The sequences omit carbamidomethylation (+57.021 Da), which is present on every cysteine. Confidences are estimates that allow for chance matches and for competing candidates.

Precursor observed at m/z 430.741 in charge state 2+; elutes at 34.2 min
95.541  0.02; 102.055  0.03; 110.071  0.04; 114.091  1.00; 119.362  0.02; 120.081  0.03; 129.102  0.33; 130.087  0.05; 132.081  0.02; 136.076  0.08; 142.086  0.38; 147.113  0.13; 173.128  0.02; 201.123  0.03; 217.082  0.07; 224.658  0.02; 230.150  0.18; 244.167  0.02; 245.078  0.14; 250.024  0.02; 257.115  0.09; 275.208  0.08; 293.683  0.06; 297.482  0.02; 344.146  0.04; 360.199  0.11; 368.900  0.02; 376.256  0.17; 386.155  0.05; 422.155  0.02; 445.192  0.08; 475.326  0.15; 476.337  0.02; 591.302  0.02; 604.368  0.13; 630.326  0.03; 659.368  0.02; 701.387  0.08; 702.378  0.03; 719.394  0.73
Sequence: [Acetyl]-VDEVTKK, secure
Modified residues: acetylation on the N-terminus | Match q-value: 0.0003 | Observed mass: 859.467 Da | Residues the ladder does not order: none
Labelled peaks: y1 147.11, y2 275.21, y3 376.26, y4 475.33, y5 604.37, y6 719.39, y6++ 360.20, b1 142.09, b2 257.12, b3 386.16, y1-H2O 129.10, y1-NH3 130.09, y5-H2O++ 293.68, y6-H2O 701.39, a1 114.09, int VT-CO 173.13, int VT 201.12, int DE-CO 217.08, int TK 230.15, int DE 245.08, int DEV 344.15, int DEVT 445.19, imm E 102.06

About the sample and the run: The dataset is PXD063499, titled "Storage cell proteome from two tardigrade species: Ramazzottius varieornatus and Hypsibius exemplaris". The study's record names Ramazzottius varieornatus and Hypsibius exemplaris. The sample: material: storage cells; treatment: starved 48 h. Proteolytic enzyme: trypsin. Run on Orbitrap Exploris 480, fragmented with HCD.